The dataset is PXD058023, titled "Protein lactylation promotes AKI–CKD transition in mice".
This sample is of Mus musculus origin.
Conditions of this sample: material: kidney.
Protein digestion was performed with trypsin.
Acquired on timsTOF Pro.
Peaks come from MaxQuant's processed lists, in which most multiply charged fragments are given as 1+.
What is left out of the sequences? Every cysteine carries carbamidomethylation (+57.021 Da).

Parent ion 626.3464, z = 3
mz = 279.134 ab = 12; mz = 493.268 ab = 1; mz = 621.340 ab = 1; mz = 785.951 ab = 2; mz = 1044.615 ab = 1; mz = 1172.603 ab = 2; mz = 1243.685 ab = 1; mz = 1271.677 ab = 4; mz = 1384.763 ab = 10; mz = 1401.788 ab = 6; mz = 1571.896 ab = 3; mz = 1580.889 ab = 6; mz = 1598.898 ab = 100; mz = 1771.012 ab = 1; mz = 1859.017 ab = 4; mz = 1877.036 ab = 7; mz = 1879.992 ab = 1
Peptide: KLLTPGFHYDVLK(hib)PY
Match confidence: low
Competing matches: none close
Identified fragments: 279.134 (y2); 493.268 (y3); 1172.603 (b10); 1271.677 (b11); 1384.763 (b12); 1598.898 (b13); 1580.889 (b13-H2O); 1243.685 (a11)